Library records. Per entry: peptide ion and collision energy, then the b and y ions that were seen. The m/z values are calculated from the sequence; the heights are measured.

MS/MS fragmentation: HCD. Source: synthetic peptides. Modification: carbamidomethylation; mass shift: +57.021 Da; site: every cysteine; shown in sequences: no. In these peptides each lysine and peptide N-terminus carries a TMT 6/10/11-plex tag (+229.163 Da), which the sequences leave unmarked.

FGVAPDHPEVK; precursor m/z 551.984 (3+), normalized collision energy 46
351.223 3 y4²⁺
376.276 69 y1
377.239 27 b1
434.260 82 b2
475.344 65 y2
477.256 3 b7²⁺
533.328 100 b3
604.366 98 b4
701.440 47 y4
816.445 37 b6
953.504 1 b7

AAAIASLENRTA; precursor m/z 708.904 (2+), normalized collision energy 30
191.103 10 y2
301.207 75 b1
347.204 6 y3
372.244 58 b2
443.282 70 b3
461.247 100 y4
556.366 58 b4
590.289 6 y5
613.856 79 b10²⁺
627.403 38 b5
664.380 32 b11²⁺
703.373 6 y6
714.435 27 b6
790.405 14 y7
827.519 10 b7
861.442 27 y8
956.561 32 b8
974.527 15 y9
1045.564 17 y10
1070.604 4 b9
1116.601 23 y11

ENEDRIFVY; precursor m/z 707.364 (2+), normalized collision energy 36
182.081 23 y1
281.150 17 y2
359.213 32 b1
437.217 100 b5²⁺
473.256 21 b2
493.759 18 b6²⁺
567.293 80 b7²⁺
602.298 61 b3
616.827 49 b8²⁺
697.403 93 y5
717.325 99 b4
812.430 49 y6
941.473 35 y7
1055.516 52 y8
1133.579 8 b7

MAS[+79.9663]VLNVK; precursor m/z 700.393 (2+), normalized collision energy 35
361.211 67 b1
376.276 100 y1
432.248 77 b2
475.344 38 y2
589.387 57 y3
702.471 55 y4
801.540 40 y5
811.399 9 b5

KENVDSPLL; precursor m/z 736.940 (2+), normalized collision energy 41
132.102 2 y1
245.186 8 y2
342.239 3 y3
465.295 10 b4²⁺
522.808 100 b5²⁺
566.324 15 b6²⁺
587.428 8 b1
614.851 5 b7²⁺
716.471 5 b2
830.514 14 b3
929.582 2 b4
1044.609 18 b5

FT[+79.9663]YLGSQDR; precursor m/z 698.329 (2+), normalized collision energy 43
175.119 100 y1
290.146 10 y2
377.239 27 b1
418.204 5 y3
505.237 5 y4
558.253 1 b2
562.258 17 y5
675.342 8 y6
838.405 14 y7

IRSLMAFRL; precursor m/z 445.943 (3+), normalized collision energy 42
132.102 15 y1
250.181 58 b2²⁺
288.203 13 y2
293.697 23 b3²⁺
343.254 71 b1
350.239 24 b4²⁺
415.760 69 b5²⁺
435.271 23 y3
451.278 76 b6²⁺
497.287 14 y8²⁺
506.309 87 y4
524.812 27 b7²⁺
637.349 100 y5
750.433 15 y6
830.512 18 b5
837.465 22 y7
901.549 17 b6

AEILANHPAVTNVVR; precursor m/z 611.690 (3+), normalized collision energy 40
175.119 35 y1
274.187 4 y2
301.207 10 b1
373.256 4 y3
428.256 6 y8²⁺
430.250 56 b2
487.299 7 y4
489.782 7 b7²⁺
538.309 2 b8²⁺
543.334 62 b3
573.827 2 b9²⁺
588.346 24 y5
656.418 61 b4
687.415 26 y6
727.455 57 b5
730.907 2 b12²⁺
758.452 36 y7
841.498 48 b6
855.505 100 y8
978.557 2 b7
992.564 5 y9
1106.607 2 y10

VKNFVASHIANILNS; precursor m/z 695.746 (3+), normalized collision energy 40
220.093 3 y2
329.239 2 b1
400.773 3 b3²⁺
474.308 10 b4²⁺
523.842 15 b5²⁺
559.360 35 b6²⁺
602.876 100 b7²⁺
671.406 48 b8²⁺
727.948 5 b9²⁺
763.466 4 b10²⁺
820.488 5 b11²⁺
947.608 2 b4
1046.676 2 b5
1117.713 3 b6
1204.745 5 b7

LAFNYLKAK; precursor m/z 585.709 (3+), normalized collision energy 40
343.254 100 b1
376.276 71 y1
402.789 16 y3²⁺
414.291 77 b2
447.313 82 y2
459.331 27 y4²⁺
540.863 28 y5²⁺
561.360 40 b3
597.884 33 y6²⁺
654.908 32 b7²⁺
671.418 45 y7²⁺
675.403 60 b4
690.426 12 b8²⁺
706.937 72 y8²⁺
804.571 30 y3
838.466 30 b5
917.655 14 y4
951.550 20 b6
1080.718 5 y5
1194.761 5 y6

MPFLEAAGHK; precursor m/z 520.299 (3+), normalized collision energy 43
257.171 54 y2²⁺
285.682 23 y3²⁺
321.200 11 y4²⁺
356.719 4 y5²⁺
361.211 79 b1
376.276 100 y1
421.240 2 y6²⁺
458.263 12 b2
513.335 27 y2
570.356 37 y3
605.332 99 b3
641.393 20 y4
712.430 12 y5
718.416 41 b4
841.473 6 y6
847.459 29 b5
918.496 8 b6
989.533 3 b7
1046.554 2 b8

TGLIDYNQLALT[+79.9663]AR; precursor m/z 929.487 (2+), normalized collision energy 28
175.119 41 y1
246.156 100 y2
331.218 17 b1
388.239 9 b2
427.170 6 y3
501.323 28 b3
540.254 3 y4
611.291 5 y5
614.407 20 b4
724.375 3 y6
729.434 72 b5
892.498 8 b6
1006.541 8 b7
1129.540 13 y9
1134.599 12 b8
1247.683 16 b9
1318.720 12 b10
1431.804 10 b11